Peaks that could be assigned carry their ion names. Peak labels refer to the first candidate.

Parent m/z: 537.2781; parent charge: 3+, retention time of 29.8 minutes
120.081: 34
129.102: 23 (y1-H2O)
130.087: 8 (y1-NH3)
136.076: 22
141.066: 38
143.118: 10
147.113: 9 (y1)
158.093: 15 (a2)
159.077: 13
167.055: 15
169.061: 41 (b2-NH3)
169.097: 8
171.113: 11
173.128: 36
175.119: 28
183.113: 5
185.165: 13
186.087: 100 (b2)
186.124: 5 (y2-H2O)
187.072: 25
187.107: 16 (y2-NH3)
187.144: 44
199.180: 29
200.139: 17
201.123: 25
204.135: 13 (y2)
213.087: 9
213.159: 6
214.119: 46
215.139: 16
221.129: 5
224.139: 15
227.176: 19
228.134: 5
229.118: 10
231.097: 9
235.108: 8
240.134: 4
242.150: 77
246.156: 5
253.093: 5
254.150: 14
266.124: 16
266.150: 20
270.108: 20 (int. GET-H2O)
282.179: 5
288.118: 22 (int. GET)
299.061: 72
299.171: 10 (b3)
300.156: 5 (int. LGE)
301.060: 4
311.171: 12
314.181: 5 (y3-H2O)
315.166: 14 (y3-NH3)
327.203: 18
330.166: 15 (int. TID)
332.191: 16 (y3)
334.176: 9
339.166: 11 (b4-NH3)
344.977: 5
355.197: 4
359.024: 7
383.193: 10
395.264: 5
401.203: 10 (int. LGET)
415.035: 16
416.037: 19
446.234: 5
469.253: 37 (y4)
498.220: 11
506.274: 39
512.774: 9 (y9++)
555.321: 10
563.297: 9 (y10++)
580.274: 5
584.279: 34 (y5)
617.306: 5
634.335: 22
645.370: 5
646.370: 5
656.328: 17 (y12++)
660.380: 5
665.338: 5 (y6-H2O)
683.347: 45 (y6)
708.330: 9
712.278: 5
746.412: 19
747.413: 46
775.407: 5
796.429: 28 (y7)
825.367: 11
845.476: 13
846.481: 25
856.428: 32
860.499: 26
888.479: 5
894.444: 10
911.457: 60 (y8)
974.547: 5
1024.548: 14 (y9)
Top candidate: ANLGETIDIVDHQGK, 0.99
Modifications: none
Elemental formula: C68H112N20O25
Monoisotopic mass: 1608.8107 Da
Precursor error: +1.1 ppm
Intensity explained: 34%
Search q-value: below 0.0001

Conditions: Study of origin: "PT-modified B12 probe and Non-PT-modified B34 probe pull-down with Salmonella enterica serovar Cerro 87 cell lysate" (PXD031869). The biological source of the sample is Salmonella enterica subsp. enterica serovar Cerro. Experimental condition: strain: Cerro 87; material: cell lysate pull-down; medium: LB; treatment: PT-modified DNA probe B12 pull-down. Proteins were proteolysed with trypsin. The spectra were recorded on Q Exactive.